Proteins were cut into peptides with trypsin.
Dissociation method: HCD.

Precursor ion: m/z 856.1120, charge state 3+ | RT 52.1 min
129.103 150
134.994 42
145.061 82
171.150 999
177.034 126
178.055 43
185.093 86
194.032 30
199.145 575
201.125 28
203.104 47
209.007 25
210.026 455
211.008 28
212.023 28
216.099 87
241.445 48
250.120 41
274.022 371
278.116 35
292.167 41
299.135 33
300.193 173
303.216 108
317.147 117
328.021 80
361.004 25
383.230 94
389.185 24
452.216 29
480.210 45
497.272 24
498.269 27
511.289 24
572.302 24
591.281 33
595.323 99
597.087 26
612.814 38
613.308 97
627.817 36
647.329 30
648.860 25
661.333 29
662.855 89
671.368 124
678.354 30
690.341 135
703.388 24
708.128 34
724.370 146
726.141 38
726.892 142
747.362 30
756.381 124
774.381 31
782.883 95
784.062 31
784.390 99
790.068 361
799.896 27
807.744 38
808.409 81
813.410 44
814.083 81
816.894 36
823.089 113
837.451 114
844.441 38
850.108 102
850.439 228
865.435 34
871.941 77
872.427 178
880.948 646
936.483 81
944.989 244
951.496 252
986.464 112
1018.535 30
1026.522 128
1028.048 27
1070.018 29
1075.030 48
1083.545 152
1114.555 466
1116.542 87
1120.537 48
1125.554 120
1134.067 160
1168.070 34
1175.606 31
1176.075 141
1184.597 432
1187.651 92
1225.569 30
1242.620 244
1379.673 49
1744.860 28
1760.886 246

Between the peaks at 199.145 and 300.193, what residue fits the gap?
It works out to 101.048, which fits threonine (T) (residue mass 101.048).

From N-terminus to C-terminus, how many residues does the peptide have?
21 residues long.

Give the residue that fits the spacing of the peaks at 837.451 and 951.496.
They sit 114.045 apart, and that matches asparagine (N) (residue mass 114.043).

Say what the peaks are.
303.216 is y2 | 595.323 is y4 | 724.370 is y5 | 837.451 is y6 | 951.496 is y7 | 1114.555 is y8 | 1242.620 is y9 | 1379.673 is y10 | 690.341 is y10^2 | 747.362 is y11^2 | 782.883 is y12^2 | 1760.886 is y14 | 880.948 is y14^2 | 944.989 is y15^2 | 1026.522 is y16^2 | 1083.545 is y17^2 | 1134.067 is y18^2 | 756.381 is y18^3 | 1184.597 is y19^2 | 790.068 is y19^3 | 823.089 is y20^3 | 199.145 is b2 | 300.193 is b3 | 678.354 is b6 | 1187.651 is b11 | 662.855 is b12^2 | 726.892 is b13^2 | 808.409 is b14^2 | 865.435 is b15^2 | 129.103 is y1-18 | 612.814 is y9-18^2 | 613.308 is y9-17^2 | 774.381 is y12-17^2 | 871.941 is y14-18^2 | 872.427 is y14-17^2 | 936.483 is y15-17^2 | 1075.030 is y17-17^2 | 1125.554 is y18-17^2 | 1175.606 is y19-18^2 | 1176.075 is y19-17^2 | 383.230 is b4-18 | 497.272 is b5-18 | 661.333 is b6-17 | 799.896 is b14-17^2 | 171.150 is a2 | 850.108 is precursor-18^3 | 850.439 is precursor-17^3 | 185.093 is int(TT-18) | 201.125 is int(VT) | 203.104 is int(TT) | 216.099 is int(TN) | 250.120 is int(NY-28) | 278.116 is int(NY) | 292.167 is int(YK) | 299.135 is int(TTN-18) | 317.147 is int(TTN) | 480.210 is int(TTNY) | 647.329 is int(PVANHQ)

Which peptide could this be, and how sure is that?
VVTTNYKPVANHQYNIEYERK
Certainty: high